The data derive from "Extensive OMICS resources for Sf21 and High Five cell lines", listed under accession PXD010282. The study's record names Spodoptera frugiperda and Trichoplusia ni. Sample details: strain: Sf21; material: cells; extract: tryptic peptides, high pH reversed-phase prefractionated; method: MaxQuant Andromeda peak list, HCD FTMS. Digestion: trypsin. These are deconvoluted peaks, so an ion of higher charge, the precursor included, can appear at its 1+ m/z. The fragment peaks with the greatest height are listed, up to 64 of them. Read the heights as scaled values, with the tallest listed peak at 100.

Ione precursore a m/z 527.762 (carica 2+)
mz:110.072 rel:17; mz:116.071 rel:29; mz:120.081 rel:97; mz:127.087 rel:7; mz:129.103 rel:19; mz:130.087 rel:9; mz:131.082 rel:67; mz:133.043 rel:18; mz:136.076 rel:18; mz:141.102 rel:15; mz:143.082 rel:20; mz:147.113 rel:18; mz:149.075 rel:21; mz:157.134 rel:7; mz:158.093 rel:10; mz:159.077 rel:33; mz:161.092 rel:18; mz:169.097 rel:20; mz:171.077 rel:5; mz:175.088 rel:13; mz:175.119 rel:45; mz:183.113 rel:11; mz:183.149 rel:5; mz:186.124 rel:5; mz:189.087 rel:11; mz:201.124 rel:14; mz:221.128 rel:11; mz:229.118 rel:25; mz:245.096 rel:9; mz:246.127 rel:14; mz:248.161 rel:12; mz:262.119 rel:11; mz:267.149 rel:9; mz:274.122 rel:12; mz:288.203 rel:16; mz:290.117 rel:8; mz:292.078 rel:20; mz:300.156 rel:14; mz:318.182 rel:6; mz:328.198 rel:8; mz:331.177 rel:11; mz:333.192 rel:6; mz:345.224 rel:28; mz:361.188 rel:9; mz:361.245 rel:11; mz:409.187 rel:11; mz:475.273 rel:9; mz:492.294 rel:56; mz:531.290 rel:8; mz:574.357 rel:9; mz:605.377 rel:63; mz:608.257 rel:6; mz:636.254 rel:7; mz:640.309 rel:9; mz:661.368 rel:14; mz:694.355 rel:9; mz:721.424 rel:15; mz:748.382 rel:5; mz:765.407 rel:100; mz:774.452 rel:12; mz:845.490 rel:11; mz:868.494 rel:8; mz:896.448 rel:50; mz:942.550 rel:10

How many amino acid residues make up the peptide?
It has 9 residues.

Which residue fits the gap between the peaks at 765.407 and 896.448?
The separation is 131.041, consistent with methionine (M) at residue mass 131.040.

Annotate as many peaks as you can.
175.119 = y1, 288.203 = y2, 345.224 = y3, 492.294 = y4, 605.377 = y5, 765.407 = y6, 896.448 = y7, 159.077 = b2, 290.117 = b3, 158.093 = y1-NH3, 328.198 = y3-NH3, 748.382 = y6-NH3, 131.082 = a2, 262.119 = a3, 246.127 = int. C(+57.02)L-CO, 274.122 = int. C(+57.02)L, 292.078 = int. MC(+57.02), 318.182 = int. LFG, 120.081 = immonium F, 133.043 = immonium C(cam)

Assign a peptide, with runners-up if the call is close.
SAMC(+57.02)LFGIR
Match confidence: almost certain

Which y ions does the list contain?
y1, y2, y3, y4, y5, y6 and y7.